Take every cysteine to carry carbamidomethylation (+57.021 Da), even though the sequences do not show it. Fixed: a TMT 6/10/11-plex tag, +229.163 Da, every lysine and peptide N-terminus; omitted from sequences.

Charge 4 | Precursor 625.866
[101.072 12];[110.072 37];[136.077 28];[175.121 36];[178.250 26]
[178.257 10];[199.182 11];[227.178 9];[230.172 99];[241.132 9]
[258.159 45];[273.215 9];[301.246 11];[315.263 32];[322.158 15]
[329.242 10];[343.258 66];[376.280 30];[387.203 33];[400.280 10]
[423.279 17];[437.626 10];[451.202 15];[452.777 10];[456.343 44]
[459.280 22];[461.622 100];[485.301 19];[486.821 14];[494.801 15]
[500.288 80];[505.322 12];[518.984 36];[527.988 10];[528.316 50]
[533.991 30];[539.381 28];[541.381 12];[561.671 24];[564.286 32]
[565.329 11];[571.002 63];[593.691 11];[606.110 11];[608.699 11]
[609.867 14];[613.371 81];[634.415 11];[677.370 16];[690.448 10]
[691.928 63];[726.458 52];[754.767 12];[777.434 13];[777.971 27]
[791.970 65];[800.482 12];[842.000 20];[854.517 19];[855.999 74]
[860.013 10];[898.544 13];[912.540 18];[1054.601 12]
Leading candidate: KKHGEDAEQLILEM(+15.99)R
Reliability: very strong
Not ruled out: n/a
Elemental formula: C100[13C]12H189N26[15N]3O32S | Theoretical neutral mass: 2499.4088 Da | Explained intensity: 62% | Bond coverage: 11 of 14 | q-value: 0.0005 | Protein: Serine--tRNA ligase (serS, B8FXX3) | Position in protein: 62-76 | Species: Desulfitobacterium hafniense | Stretches of unproven order: K1-H3, G4-E5
Matched peaks: 175.12 y1 | 322.16 y2 | 451.20 y3 | 564.29 y4 | 677.37 y5 | 541.38 b3^2+ | 634.42 b5^2+ | 423.28 b5^3+ | 691.93 b6^2+ | 461.62 b6^3+ | 485.30 b7^3+ | 791.97 b8^2+ | 528.32 b8^3+ | 856.00 b9^2+ | 571.00 b9^3+ | 912.54 b10^2+ | 608.70 b10^3+ | 258.16 y2-64 | 387.20 y3-64 | 500.29 y4-64 | 613.37 y5-64 | 726.46 y6-64 | 854.52 y7-64 | 1054.60 y9-64 | 609.87 precursor-64^4+ | 101.07 Q immonium | 110.07 H immonium | 230.17 cleaved tag

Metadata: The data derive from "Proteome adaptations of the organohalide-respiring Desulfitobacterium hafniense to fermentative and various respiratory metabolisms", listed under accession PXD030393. Sample organism: Desulfitobacterium hafniense DCB-2. Digested with trypsin. The instrument was Orbitrap Fusion Lumos, and the fragmentation method was HCD.